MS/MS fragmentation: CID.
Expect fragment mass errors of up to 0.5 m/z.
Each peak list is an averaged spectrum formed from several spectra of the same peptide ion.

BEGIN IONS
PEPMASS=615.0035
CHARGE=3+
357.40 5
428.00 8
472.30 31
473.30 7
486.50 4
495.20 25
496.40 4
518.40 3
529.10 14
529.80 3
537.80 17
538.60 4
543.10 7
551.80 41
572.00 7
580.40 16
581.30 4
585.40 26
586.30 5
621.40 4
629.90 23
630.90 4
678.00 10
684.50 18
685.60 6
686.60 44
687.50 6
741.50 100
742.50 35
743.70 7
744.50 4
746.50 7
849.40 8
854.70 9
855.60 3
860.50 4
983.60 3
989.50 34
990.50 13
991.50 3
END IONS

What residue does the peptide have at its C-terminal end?
That is lysine (K).

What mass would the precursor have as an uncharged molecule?
Neutral mass: 1841.989 Da; formula: (m/z − 1.00728) × 3.

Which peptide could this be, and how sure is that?
DRFVDLNEIGVLDPLK
Probability correct: 99%

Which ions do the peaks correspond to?
357.40 [y3] | 472.30 [y4] | 585.40 [y5] | 684.50 [y6] | 741.50 [y7] | 854.70 [y8] | 428.00 [y8^2] | 983.60 [y9] | 518.40 [b4] | 746.50 [b6] | 860.50 [b7] | 989.50 [b8] | 495.20 [b8^2] | 551.80 [b9^2] | 580.40 [b10^2] | 629.90 [b11^2] | 686.60 [b12^2] | 849.40 [b15^2] | 473.30 [y4 isotope] | 586.30 [y5 isotope] | 685.60 [y6 isotope] | 742.50 [y7 isotope] | 990.50 [b8 isotope]